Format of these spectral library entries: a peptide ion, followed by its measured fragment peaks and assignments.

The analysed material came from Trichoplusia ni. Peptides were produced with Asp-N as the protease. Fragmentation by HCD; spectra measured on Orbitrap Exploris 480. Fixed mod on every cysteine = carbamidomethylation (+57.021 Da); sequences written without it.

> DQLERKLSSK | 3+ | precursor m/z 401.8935
129.066 84
129.102 366 y1-H2O
130.087 156 y1-NH3
133.061 689
147.113 134 y1
184.251 70
197.129 153
204.619 65
209.056 97
224.543 76
226.083 113 b2-H2O
227.067 122 b2-NH3
233.804 68
234.146 134 y2
244.093 224 b2
267.091 71
321.178 311 y3
324.677 111
336.056 70
343.388 68
357.551 118
357.876 364
359.733 151 y6++
370.537 145
375.553 142
390.216 144
424.254 213 y7++
434.260 166 y4
471.792 209 y8-H2O++
472.264 90
472.788 80
480.796 999 y8++
536.313 177 y9-NH3++
538.294 109
544.830 81 y9++
549.815 95
814.748 70
832.491 114
1030.983 77
1049.038 85
1246.630 95
Certainty: 99%

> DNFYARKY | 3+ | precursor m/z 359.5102
120.081 647 imm F
123.437 56
129.103 79
133.061 108
135.376 58
136.076 998 imm Y
141.253 62
182.081 149 y1
185.056 223
217.097 99
230.078 103 b2
234.124 96
245.092 147
246.158 75
251.641 71
268.473 61
269.161 999 y4++
272.104 190
283.145 125
304.817 121
309.818 137
314.114 133
325.084 76
342.179 70 y5-NH3++
350.693 680 y5++
356.241 129 int(ARK)
374.251 192
378.158 72
391.206 135 int(YAR)
435.166 76
466.279 74 y3
472.737 201 y7-NH3++
521.293 77
537.315 676 y4
563.392 63
635.441 61
700.379 382 y5
Certainty: 99%

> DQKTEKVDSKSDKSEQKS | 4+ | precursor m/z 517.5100
129.103 999
133.061 255
216.134 66 y2-H2O
226.083 37 b2-H2O
227.066 75 b2-NH3
234.145 77 y2
239.151 50
240.134 144
244.093 116 b2
345.177 39 y3-NH3
375.192 69 y10+++
446.557 33 y12+++
454.719 37 y8++
472.737 33 b8++
473.237 81 b4
479.999 58
480.245 52
480.495 44
484.251 72
484.499 186
484.750 137
486.995 51
487.245 38
487.289 34 int(KTEK)
488.754 31 y17++++
489.006 33 y17++++ 13C
489.257 41 y13+++
491.250 58 y4
491.501 52
495.752 43
496.003 35
497.255 36 b13+++
509.002 59
509.763 68 y9-H2O++
513.008 54 prec-H2O++++
513.256 112 prec-NH3++++
513.508 59 prec-NH3++++ 13C
531.272 42
560.279 57
562.285 144 y10++
565.952 68 y15+++
567.279 33
573.969 40
578.279 99 y5
602.278 40 b5
602.977 47
608.651 106 y16+++
610.790 37 y11-H2O++
611.284 32 y11-NH3++
616.811 33
619.797 135 y11++
660.323 30 y12-H2O++
661.320 46
669.331 61 y12++
681.331 33 b12++
701.385 44
706.374 39 y6
730.375 45 b6
733.378 34 y13++
787.392 41
796.404 49
803.395 53 y7-H2O
890.421 36 y8-H2O
908.434 64 y8
Certainty: 99%

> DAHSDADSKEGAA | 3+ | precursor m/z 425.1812
129.103 999
155.118 139
159.077 130 a2
161.092 192 y2
165.383 86
187.072 182 b2
216.135 138 int(SK)
285.120 159
306.121 221 b3-H2O
324.131 344 b3
340.126 117 int(HSD)
411.163 233 b4
473.238 120
508.177 149 b5-H2O
515.841 153
526.192 502 b5
562.285 333 y6
597.228 312 b6
712.255 289 b7
781.273 107 b8-H2O
798.303 189
799.290 125 b8
816.318 238
1067.935 118
Certainty: 99%

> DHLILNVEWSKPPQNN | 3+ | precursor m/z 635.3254
129.103 878
130.066 126
141.066 125
159.077 740
159.092 420 imm W
187.072 503
191.103 247
197.129 84
209.093 61
213.088 66
226.119 194
244.130 88
253.094 105 b2
272.177 63
302.100 116
313.115 72
366.177 188 b3
390.109 63
404.161 78
479.262 114 b4
552.242 71 y5-NH3
569.269 289 y5
573.974 65
592.348 87 b5
611.663 81
620.991 164
630.679 67
633.230 157
637.814 82
644.343 78
644.666 161
672.696 79
673.031 133
675.035 272
682.365 191
695.329 206
701.378 105
706.391 245 b6
710.043 76
710.378 152
713.378 133
716.045 61
716.270 75
716.381 92
729.847 61
734.053 63
734.282 108
745.396 143
745.728 999
784.066 138
786.865 61
795.865 74
805.462 88 b7
829.355 79
847.359 179
851.384 84
851.885 116
855.404 81
934.504 63 b8
957.985 113
958.507 61
966.000 86
970.477 116 y8
975.458 93
Certainty: 99%